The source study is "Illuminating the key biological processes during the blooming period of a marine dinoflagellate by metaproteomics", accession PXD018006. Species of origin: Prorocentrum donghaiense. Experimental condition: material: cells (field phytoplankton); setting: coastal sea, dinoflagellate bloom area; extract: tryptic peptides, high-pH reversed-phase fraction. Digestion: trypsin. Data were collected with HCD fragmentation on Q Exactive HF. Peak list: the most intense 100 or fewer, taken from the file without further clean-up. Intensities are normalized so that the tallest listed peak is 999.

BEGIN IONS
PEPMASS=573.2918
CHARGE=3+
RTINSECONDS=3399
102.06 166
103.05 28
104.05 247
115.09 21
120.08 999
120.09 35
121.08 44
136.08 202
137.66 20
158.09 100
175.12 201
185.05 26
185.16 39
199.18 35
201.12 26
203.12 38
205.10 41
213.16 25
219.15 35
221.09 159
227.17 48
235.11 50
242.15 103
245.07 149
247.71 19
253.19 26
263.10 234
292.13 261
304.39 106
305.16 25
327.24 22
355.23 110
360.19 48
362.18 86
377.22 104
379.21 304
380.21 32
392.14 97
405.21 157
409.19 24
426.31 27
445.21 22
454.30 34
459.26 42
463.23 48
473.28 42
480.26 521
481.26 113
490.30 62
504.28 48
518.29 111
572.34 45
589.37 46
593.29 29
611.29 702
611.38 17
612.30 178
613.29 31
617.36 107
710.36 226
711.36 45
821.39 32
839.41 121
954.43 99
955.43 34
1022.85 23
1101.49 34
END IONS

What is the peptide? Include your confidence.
{"YGALLVFDEVMTGFR": 0.99}

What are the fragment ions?
175.12 -> y1, 379.21 -> y3, 480.26 -> y4, 611.29 -> y5, 710.36 -> y6, 839.41 -> y7, 954.43 -> y8, 1101.49 -> y9, 221.09 -> b2, 292.13 -> b3, 405.21 -> b4, 518.29 -> b5, 617.36 -> b6, 158.09 -> y1-17, 305.16 -> y2-17, 362.18 -> y3-17, 463.23 -> y4-17, 593.29 -> y5-18, 821.39 -> y7-18, 377.22 -> a4, 490.30 -> a5, 589.37 -> a6, 185.16 -> internal-LV-28, 199.18 -> internal-LL-28, 205.10 -> internal-GF, 213.16 -> internal-LV, 227.17 -> internal-LL, 235.11 -> internal-FD-28, 242.15 -> internal-GAL, 245.07 -> internal-DE, 263.10 -> internal-FD, 355.23 -> internal-GALL, 392.14 -> internal-FDE, 102.06 -> imm E, 104.05 -> imm M, 120.08 -> imm F, 136.08 -> imm Y, 121.08 -> imm F isotope, 380.21 -> y3 isotope, 481.26 -> y4 isotope, 612.30 -> y5 isotope, 711.36 -> y6 isotope